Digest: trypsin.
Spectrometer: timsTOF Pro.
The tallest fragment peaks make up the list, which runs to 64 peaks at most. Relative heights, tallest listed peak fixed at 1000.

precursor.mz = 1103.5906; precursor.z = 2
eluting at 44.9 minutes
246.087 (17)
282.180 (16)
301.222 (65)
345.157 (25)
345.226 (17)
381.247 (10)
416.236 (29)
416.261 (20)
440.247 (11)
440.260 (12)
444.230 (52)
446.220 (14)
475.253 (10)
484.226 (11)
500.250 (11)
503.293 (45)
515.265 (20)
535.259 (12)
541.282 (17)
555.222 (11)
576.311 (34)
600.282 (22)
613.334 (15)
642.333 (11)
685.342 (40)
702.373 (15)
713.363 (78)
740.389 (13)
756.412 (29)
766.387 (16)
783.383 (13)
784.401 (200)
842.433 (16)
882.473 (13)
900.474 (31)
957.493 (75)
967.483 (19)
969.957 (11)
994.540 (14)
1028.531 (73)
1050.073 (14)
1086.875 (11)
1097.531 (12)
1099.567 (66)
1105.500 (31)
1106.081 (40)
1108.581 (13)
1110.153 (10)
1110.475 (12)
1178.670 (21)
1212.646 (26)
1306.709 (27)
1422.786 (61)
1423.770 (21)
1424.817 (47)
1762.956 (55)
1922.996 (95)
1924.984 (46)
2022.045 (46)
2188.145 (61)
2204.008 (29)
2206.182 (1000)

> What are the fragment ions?
345.226: y3 | 416.261: y4 | 503.293: y5 | 900.474: y9 | 957.493: y10 | 1028.531: y11 | 1099.567: y12 | 1212.646: y13 | 1422.786: y15 | 1762.956: y19 | 1922.996: y20 | 2022.045: y21 | 444.230: b4 | 541.282: b5 | 642.333: b6 | 713.363: b7 | 784.401: b8 | 994.540: b10 | 1178.670: b12 | 1306.709: b14 | 882.473: y9-H2O | 766.387: b8-H2O | 416.236: a4 | 756.412: a8 | 2206.182: parent | 282.180: int APL | 345.157: int WSA

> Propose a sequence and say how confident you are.
ALVC(+57.02)PTAAPLLAAGPGGWSAGLR [99%]

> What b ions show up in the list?
b4, b5, b6, b7, b8, b10, b12 and b14.

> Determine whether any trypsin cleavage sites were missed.
No missed sites.

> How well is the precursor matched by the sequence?
The theoretical value, m/z 1103.5937, yields a relative error of -2.8 ppm.

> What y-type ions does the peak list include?
y3, y4, y5, y9, y10, y11, y12, y13, y15, y19, y20 and y21.